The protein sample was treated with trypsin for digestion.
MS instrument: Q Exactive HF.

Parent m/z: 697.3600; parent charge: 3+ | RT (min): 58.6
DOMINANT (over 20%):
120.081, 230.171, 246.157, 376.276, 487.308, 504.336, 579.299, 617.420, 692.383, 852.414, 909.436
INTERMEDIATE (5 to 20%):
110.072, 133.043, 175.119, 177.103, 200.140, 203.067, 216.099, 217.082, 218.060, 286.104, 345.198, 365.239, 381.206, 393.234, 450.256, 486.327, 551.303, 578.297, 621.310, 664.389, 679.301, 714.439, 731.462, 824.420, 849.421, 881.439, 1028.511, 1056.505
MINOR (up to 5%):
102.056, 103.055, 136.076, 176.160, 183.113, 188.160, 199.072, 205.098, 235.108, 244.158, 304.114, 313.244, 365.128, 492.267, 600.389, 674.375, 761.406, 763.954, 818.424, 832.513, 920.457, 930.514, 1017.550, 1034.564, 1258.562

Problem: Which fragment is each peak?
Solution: 376.276 -> y1 +K[TMT6plex], 504.336 -> y2 +Q, 617.420 -> y3 +L, 731.462 -> y4 +N, 832.513 -> y5 +T, 1034.564 -> y7 +SD, 849.421 -> y13++, 393.234 -> b1 +[TMT6plex]-Y, 450.256 -> b2 +G, 579.299 -> b3 +E, 692.383 -> b4 +I, 852.414 -> b5 +C[Carbamidomethyl], 909.436 -> b6 +G, 1056.505 -> b7 +F, 1258.562 -> b9 +SD, 486.327 -> y2-H2O, 487.308 -> y2-NH3, 244.158 -> y2-NH3++, 600.389 -> y3-NH3, 714.439 -> y4-NH3, 930.514 -> y6-NH3, 1017.550 -> y7-NH3, 674.375 -> b4-H2O, 365.239 -> a1, 551.303 -> a3, 664.389 -> a4, 824.420 -> a5, 881.439 -> a6, 1028.511 -> a7, 177.103 -> int GF-CO, 199.072 -> int DT-H2O, 203.067 -> int SD, 205.098 -> int GF, 216.099 -> int TN, 217.082 -> int DT, 218.060 -> int C[Carbamidomethyl]G, 235.108 -> int FS, 286.104 -> int SDT-H2O, 304.114 -> int SDT, 365.128 -> int C[Carbamidomethyl]GF, 102.056 -> imm E, 120.081 -> imm F, 133.043 -> imm C(cam), 136.076 -> imm Y, 230.171 -> intact tag

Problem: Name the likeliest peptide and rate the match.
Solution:
1. [TMT6plex]-YGEIC[Carbamidomethyl]GFSDTNLQK[TMT6plex] | 0.99

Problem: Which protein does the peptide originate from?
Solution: NLR family member X1 (Nlrx1, Q3TL44), residues 306 to 319.

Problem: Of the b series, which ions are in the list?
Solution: b1, b2, b3, b4, b5, b6, b7 and b9.

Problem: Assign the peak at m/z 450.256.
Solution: m/z 450.256 is assigned as b2, that is, the first 2 residues (YG), charge 1+.

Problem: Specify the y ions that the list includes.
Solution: y1, y2, y3, y4, y5, y7 and y13.